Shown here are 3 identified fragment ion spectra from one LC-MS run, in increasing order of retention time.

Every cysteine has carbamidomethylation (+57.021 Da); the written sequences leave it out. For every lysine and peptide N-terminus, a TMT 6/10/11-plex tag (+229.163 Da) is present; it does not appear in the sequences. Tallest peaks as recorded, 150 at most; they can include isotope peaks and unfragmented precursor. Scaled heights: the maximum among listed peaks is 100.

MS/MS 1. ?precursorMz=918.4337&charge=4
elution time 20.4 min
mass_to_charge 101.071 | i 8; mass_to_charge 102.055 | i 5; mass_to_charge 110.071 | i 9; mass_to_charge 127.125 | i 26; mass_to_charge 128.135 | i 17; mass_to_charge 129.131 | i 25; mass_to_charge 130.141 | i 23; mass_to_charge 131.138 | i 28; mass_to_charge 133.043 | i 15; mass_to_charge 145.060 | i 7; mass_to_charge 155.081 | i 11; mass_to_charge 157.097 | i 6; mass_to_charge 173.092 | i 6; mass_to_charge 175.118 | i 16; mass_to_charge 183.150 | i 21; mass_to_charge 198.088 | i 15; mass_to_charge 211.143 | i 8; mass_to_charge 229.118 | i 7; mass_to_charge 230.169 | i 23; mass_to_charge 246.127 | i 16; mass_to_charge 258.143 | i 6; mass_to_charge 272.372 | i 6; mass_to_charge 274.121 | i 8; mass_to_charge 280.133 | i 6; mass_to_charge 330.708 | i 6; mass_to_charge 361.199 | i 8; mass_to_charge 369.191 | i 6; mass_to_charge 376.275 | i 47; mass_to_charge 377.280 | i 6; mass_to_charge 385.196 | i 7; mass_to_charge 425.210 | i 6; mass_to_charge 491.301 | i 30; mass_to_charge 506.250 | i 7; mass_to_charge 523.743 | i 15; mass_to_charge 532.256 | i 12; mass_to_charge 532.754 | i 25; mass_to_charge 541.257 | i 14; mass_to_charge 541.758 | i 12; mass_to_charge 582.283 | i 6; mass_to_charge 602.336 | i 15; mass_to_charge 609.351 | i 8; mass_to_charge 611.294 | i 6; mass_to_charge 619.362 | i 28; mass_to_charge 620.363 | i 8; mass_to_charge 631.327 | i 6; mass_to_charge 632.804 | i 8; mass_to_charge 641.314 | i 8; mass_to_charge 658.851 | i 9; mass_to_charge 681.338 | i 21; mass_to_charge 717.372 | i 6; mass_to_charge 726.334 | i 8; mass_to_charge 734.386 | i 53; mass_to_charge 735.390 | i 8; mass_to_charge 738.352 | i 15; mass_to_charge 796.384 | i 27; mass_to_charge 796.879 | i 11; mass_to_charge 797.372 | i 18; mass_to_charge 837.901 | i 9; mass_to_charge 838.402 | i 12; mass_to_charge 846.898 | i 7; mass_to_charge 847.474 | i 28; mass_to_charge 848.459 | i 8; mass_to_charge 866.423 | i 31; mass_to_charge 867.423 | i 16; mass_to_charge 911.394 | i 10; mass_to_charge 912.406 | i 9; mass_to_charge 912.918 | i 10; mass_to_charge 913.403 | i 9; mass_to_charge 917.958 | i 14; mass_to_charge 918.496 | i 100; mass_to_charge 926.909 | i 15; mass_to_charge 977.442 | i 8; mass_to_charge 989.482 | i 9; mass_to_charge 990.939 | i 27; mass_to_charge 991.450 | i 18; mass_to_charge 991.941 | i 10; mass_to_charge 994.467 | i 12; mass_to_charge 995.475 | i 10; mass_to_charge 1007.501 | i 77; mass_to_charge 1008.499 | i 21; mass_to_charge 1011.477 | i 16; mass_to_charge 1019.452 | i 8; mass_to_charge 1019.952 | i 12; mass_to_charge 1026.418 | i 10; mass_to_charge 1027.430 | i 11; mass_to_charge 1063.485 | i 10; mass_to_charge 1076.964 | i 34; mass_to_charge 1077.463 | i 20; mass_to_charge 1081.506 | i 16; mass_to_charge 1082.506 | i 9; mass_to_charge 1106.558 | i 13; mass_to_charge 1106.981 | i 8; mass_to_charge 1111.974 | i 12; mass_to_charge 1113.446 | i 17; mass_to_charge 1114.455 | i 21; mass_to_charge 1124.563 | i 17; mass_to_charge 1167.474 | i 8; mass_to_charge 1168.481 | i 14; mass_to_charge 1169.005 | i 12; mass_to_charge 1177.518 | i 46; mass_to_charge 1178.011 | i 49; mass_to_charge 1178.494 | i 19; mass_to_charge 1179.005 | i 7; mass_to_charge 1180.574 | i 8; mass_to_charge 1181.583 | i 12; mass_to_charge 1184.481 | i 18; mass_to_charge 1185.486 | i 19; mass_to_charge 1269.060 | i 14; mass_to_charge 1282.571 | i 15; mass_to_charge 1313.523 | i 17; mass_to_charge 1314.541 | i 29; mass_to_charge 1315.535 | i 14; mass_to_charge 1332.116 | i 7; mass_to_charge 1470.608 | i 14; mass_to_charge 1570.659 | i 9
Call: HELCAGNIHGGTDTCQGDSGGPLVCLDQDK isolated at M+1 (0.99)
Matched intensity: 57%
Organism: Gallus gallus
Fragment ions: imm. Q = 101.071, imm. E = 102.055, imm. H = 110.071, reporter = 127.125, reporter = 128.135, reporter = 129.131, reporter = 130.141, reporter = 131.138, imm. C(cam) = 133.043, internal SG = 145.060, internal GP = 155.081, internal PL-CO = 183.150, internal PL = 211.143, internal LD = 229.118, tag ion = 230.169, internal LC-CO = 246.127, internal LC = 274.121, y1 = 376.275, y1 isotope = 377.280, b4++ = 385.196, y2 = 491.301, b7++ = 506.250, y3-NH3 = 602.336, b3 = 609.351, y3 = 619.362, y3 isotope = 620.363, b9++ = 631.327, y9++ = 658.851, y4-NH3 = 717.372, y4 = 734.386, y4 isotope = 735.390, b13++ = 796.384, b13++ isotope = 796.879, b14-H2O++ = 837.901, b14-NH3++ = 838.402, b14++ = 846.898, y5 = 847.474, b15++ = 926.909, y16++ = 989.482, b16++ = 990.939, b7-NH3 = 994.467, b7-NH3 isotope = 995.475, y6 = 1007.501, y6 isotope = 1008.499, b7 = 1011.477, b17++ = 1019.452, b17++ isotope = 1019.952, b18++ = 1076.964, b18++ isotope = 1077.463, y7 = 1106.558, b19-NH3++ = 1111.974, b8 = 1124.563, b21-H2O++ = 1168.481, b21-NH3++ = 1169.005, b21++ = 1177.518, b21++ isotope = 1178.011, b23++ = 1282.571, b24++ = 1332.116

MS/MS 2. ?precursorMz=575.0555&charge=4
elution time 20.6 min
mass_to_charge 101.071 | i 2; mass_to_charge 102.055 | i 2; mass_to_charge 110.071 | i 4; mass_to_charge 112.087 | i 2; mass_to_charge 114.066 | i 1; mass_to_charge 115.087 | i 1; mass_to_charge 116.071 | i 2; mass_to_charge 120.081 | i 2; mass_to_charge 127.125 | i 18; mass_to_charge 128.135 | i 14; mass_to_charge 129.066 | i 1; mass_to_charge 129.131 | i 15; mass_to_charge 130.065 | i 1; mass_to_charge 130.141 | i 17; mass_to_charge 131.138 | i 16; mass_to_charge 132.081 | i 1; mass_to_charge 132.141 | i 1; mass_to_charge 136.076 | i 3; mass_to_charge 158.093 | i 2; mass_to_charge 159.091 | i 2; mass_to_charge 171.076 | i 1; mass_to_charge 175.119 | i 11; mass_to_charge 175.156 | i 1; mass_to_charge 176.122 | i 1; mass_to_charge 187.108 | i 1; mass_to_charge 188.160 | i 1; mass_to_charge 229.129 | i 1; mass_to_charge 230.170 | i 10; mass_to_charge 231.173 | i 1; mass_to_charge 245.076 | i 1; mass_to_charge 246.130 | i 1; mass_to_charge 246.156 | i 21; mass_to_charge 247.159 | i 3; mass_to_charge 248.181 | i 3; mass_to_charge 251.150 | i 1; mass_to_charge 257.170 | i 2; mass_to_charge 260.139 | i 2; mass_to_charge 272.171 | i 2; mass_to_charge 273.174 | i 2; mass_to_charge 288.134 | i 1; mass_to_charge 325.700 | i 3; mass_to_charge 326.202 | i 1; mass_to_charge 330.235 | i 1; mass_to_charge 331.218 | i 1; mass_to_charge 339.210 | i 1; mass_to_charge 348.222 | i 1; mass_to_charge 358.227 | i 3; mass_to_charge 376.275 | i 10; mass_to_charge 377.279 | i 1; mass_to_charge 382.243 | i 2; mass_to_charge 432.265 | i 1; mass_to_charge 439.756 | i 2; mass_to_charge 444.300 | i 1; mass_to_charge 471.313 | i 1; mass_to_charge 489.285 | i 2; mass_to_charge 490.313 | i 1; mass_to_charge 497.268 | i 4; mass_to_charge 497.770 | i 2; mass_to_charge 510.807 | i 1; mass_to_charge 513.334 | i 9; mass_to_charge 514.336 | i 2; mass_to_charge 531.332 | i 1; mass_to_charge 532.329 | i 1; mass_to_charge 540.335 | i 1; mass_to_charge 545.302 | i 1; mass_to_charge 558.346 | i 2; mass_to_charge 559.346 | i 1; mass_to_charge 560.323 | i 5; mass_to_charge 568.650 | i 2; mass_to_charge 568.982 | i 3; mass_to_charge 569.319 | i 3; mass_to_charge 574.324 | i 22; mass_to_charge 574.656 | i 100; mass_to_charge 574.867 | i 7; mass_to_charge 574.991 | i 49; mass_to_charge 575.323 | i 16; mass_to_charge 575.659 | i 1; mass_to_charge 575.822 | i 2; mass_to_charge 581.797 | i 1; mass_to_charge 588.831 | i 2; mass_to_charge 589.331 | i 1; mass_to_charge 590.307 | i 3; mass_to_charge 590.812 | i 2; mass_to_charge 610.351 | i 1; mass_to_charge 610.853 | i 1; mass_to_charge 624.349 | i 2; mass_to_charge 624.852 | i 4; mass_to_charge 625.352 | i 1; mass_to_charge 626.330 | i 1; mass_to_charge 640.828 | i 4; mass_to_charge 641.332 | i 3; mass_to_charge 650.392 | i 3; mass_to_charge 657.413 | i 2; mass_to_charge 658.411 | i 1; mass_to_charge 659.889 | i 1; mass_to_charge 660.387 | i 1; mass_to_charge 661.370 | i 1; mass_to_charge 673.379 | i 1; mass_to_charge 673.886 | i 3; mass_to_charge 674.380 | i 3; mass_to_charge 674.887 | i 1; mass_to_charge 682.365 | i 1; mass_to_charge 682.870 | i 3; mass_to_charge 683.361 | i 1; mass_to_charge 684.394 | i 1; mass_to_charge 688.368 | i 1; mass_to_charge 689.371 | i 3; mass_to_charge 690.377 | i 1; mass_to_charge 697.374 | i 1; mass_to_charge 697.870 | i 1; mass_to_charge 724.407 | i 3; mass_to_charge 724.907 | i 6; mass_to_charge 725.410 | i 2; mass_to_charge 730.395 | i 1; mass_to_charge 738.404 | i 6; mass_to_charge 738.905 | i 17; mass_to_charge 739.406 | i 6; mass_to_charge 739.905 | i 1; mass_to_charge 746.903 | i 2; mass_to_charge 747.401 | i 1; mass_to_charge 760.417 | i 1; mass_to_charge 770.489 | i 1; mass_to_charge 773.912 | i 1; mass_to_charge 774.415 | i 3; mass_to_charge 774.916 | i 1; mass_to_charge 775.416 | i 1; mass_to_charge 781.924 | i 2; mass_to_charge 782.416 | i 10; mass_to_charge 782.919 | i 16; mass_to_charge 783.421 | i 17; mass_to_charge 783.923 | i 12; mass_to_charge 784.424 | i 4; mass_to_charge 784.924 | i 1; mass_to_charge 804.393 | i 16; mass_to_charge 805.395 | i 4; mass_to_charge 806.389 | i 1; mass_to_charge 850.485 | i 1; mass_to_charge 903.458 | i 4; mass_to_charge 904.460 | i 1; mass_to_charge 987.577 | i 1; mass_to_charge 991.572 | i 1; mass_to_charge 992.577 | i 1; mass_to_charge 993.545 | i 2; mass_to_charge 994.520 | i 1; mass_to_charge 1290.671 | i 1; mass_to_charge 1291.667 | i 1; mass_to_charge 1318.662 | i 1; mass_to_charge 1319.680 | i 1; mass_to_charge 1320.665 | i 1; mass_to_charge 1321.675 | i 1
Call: TTGAEDVITWN(+0.98)DIHHK isolated at M+1 (0.90)
Matched intensity: 31%
Organism: Gallus gallus
Fragment ions: imm. E = 102.055, imm. H = 110.071, reporter = 127.125, reporter = 128.135, reporter = 129.131, reporter = 130.141, reporter = 131.138, reporter isotope = 132.141, imm. W = 159.091, tag ion = 230.170, tag ion isotope = 231.173, y2++ = 257.170, y3++ = 325.700, y3++ isotope = 326.202, b1 = 331.218, y1 = 376.275, y1 isotope = 377.279, y4++ = 382.243, b2 = 432.265, y5++ = 439.756, b3 = 489.285, y6++ = 497.268, y6++ isotope = 497.770, y2 = 513.334, y2 isotope = 514.336, a4 = 532.329, b4 = 560.323, y7-NH3++ = 581.797, y7++ = 590.307, y7++ isotope = 590.812, y8++ = 640.828, y8++ isotope = 641.332, y3 = 650.392, a5 = 661.370, y9-H2O++ = 688.368, b5 = 689.371, b5 isotope = 690.377, y9++ = 697.374, y9++ isotope = 697.870, y10++ = 746.903, y10++ isotope = 747.401, b6 = 804.393, b6 isotope = 805.395, b7 = 903.458, b7 isotope = 904.460

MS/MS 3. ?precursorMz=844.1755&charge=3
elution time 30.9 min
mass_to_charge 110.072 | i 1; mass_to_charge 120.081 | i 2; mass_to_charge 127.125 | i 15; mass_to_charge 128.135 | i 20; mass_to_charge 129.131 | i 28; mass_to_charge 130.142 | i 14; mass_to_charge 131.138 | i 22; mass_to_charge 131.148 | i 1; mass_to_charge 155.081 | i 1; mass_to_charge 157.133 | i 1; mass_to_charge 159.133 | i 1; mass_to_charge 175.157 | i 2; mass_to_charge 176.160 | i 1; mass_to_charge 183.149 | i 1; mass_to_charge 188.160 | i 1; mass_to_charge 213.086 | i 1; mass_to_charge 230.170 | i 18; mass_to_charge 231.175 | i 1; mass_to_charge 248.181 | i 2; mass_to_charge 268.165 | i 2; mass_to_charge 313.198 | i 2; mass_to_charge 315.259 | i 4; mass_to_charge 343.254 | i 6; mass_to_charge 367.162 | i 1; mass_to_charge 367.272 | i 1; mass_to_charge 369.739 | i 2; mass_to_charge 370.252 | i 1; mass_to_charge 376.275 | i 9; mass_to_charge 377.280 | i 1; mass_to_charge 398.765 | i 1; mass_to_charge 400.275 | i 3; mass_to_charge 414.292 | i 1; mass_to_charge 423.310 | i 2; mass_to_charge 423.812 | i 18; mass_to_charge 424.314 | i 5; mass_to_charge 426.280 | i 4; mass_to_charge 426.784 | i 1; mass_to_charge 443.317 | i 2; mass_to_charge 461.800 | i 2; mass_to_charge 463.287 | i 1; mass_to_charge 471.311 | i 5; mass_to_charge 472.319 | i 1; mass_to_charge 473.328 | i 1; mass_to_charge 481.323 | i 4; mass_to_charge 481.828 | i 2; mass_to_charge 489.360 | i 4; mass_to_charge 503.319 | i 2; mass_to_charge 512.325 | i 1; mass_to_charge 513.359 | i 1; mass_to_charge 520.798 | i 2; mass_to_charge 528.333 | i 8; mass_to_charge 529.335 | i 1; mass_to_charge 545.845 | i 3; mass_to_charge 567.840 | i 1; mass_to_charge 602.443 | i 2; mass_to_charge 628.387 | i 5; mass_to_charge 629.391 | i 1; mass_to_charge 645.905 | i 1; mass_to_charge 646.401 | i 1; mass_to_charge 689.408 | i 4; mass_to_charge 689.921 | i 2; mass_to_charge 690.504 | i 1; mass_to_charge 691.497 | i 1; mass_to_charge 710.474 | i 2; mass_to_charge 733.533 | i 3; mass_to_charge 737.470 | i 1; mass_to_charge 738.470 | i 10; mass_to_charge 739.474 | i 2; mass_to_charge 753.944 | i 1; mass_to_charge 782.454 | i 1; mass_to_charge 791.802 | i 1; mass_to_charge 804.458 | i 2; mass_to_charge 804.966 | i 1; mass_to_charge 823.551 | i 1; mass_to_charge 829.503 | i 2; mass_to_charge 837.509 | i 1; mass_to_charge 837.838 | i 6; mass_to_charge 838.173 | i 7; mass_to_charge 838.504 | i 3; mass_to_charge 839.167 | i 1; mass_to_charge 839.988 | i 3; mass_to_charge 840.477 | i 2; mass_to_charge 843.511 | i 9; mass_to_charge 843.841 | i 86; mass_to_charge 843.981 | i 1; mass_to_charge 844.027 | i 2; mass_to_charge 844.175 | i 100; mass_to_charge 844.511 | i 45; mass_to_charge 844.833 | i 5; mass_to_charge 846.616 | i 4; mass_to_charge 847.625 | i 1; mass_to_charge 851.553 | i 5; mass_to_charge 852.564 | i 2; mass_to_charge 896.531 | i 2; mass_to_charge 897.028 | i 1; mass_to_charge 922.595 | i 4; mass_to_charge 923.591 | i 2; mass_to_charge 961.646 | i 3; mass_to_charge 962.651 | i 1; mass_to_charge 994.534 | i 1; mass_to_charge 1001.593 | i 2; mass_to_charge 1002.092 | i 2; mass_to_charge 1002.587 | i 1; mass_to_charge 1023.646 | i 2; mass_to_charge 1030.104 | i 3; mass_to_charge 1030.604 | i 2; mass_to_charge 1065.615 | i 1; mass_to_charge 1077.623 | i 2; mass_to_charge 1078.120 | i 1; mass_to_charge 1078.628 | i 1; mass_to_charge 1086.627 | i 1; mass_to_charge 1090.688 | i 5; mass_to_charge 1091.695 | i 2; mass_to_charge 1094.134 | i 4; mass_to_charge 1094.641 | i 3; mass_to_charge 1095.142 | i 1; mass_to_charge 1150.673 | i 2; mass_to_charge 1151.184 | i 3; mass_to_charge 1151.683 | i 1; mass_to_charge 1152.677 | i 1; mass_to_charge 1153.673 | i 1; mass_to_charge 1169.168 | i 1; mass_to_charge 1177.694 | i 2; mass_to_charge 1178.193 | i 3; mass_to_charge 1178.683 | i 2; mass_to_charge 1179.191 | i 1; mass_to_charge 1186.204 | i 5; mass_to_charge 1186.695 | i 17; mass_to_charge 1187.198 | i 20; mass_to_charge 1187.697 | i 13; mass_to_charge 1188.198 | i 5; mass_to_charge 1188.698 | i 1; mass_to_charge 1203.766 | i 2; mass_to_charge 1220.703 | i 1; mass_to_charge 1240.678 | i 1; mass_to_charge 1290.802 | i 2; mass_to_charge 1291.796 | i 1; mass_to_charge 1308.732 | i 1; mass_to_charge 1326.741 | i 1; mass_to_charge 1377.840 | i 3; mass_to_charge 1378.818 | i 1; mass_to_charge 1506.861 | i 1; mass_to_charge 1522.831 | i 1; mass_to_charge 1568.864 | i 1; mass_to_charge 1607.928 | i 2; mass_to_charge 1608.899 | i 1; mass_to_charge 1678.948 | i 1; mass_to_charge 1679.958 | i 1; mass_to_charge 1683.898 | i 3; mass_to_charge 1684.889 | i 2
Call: LGAGPLLATESSIEDLKK isolated at M+1 (0.99)
Matched intensity: 77%
Organism: Gallus gallus
Fragment ions: reporter = 127.125, reporter = 128.135, reporter = 129.131, reporter = 130.142, reporter = 131.138, reporter = 131.148, internal GP = 155.081, tag ion = 230.170, tag ion isotope = 231.175, internal GPL = 268.165, a1 = 315.259, b1 = 343.254, y2++ = 367.272, y1 = 376.275, y1 isotope = 377.280, b2 = 400.275, y3++ = 423.812, y3++ isotope = 424.314, a3 = 443.317, b3 = 471.311, y4++ = 481.323, y4++ isotope = 481.828, b4 = 528.333, b4 isotope = 529.335, y5++ = 545.845, y7++ = 645.905, y7++ isotope = 646.401, y8++ = 689.408, a6 = 710.474, y2 = 733.533, b6 = 738.470, b6 isotope = 739.474, y9++ = 753.944, y10++ = 804.458, y10++ isotope = 804.966, parent-H2O+++ = 837.838, parent-H2O+++ isotope = 838.173, parent-H2O+++ 2nd isotope = 838.504, y11++ = 839.988, parent+++ = 843.841, parent+++ isotope = 844.175, parent+++ 2nd isotope = 844.511, y3 = 846.616, y3 isotope = 847.625, b7 = 851.553, b7 isotope = 852.564, y12++ = 896.531, y12++ isotope = 897.028, b8 = 922.595, b8 isotope = 923.591, y4 = 961.646, y4 isotope = 962.651, y14++ = 1001.593, y14++ isotope = 1002.092, y14++ 2nd isotope = 1002.587, b9 = 1023.646, y15++ = 1030.104, y15++ isotope = 1030.604, y16++ = 1065.615, b17++ = 1077.623, b17++ isotope = 1078.120, b17++ 2nd isotope = 1078.628, y5 = 1090.688, y5 isotope = 1091.695, y17++ = 1094.134, y17++ isotope = 1094.641, y17++ 2nd isotope = 1095.142, b10 = 1152.677, b10 isotope = 1153.673, y6 = 1203.766, y7 = 1290.802, y7 isotope = 1291.796, b12-H2O = 1308.732, b12 = 1326.741, y8 = 1377.840, y9 = 1506.861, b14 = 1568.864, y10 = 1607.928, y11 = 1678.948, y11 isotope = 1679.958, b15 = 1683.898, b15 isotope = 1684.889

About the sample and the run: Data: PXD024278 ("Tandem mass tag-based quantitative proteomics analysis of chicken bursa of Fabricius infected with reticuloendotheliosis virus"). The sample is from Gallus gallus. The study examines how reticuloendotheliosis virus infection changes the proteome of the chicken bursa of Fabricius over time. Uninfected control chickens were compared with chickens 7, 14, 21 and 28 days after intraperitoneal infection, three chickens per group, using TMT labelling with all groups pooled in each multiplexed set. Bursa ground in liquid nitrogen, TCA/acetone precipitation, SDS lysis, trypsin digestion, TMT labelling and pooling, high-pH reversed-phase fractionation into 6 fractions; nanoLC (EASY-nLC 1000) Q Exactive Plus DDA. Sample details: strain: specific-pathogen-free chicken; material: bursa of Fabricius; fraction: 5. Digestion was done with trypsin. Instrument and fragmentation method: Q Exactive Plus, HCD.